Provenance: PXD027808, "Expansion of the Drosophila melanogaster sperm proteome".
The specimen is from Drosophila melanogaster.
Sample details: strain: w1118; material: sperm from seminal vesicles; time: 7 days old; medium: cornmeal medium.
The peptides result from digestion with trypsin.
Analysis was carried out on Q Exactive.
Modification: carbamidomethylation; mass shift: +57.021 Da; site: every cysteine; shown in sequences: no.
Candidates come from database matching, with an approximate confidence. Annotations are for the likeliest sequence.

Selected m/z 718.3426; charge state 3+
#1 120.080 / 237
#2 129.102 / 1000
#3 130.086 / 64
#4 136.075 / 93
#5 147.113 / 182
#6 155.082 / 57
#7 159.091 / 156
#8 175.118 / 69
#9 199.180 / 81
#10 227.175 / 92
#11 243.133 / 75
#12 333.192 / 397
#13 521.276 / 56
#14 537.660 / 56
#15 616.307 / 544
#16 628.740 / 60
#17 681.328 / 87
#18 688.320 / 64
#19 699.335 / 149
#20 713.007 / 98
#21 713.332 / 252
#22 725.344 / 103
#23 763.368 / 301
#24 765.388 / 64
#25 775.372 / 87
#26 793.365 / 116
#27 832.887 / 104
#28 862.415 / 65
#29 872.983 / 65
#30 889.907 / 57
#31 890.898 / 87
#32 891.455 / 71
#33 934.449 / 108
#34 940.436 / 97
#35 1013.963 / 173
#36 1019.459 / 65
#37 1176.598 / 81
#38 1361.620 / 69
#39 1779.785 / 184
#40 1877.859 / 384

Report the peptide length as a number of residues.
Its length is 18 residues.

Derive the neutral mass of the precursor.
Applying (m/z − 1.00728) × 3 yields 2152.006 Da.

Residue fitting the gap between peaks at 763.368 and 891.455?
Peak-to-peak difference 128.087; matches lysine (K), residue mass 128.095.

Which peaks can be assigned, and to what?
120.08: immonium F, 129.10: y1-18, 130.09: y1-17, 147.11: y1, 155.08: int(PG), 159.09: immonium W, 333.19: y2, 616.31: y5, 688.32: b6-18, 763.37: y6, 775.37: b7-18, 793.37: b7, 889.91: y15^2, 891.46: y7, 1019.46: b9, 1877.86: y16

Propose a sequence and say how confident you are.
{"KFVDSESPENEKFPGEWK": "99%"}